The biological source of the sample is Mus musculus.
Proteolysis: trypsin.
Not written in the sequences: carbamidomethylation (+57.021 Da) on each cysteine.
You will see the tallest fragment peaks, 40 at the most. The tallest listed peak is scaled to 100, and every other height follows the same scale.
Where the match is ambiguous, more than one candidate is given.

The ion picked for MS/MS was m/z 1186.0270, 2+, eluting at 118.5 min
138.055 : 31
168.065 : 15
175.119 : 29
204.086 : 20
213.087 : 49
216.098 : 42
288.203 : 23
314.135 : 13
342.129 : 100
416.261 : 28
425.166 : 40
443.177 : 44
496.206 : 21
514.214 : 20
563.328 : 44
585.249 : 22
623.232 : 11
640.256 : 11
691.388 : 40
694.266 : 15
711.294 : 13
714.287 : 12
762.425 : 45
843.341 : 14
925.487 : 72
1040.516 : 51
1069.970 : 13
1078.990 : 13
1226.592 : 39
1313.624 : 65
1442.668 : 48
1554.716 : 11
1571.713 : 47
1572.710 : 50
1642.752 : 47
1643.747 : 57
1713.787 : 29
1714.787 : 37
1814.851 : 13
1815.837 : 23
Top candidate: TNPDETAAEESWDYAQFQLR (0.99)
Elemental formula: C103H147N27O38
Mass error: -0.2 ppm
Share of listed intensity explained: 81%
From protein: Leukocyte antigen CD37 (Cd37, Q61470)
Organism: Mus musculus
Measured neutral mass: 2370.039 Da
Order taken from the database: T1-N2, P3-T6
Fragment matches: 175.119 [y1], 288.203 [y2], 416.261 [y3], 563.328 [y4], 691.388 [y5], 762.425 [y6], 925.487 [y7], 1040.516 [y8], 1226.592 [y9], 1313.624 [y10], 1442.668 [y11], 1571.713 [y12], 1642.752 [y13], 1713.787 [y14], 216.098 [b2], 1069.970 [y18-NH3 2+], 640.256 [b6-H2O], 711.294 [b7-H2O], 213.087 [int. PD], 342.129 [int. PDE], 443.177 [int. PDET], 514.214 [int. PDETA], 585.249 [int. PDETAA], 1572.710 [y12 M+1], 1643.747 [y13 M+1], 1714.787 [y14 M+1]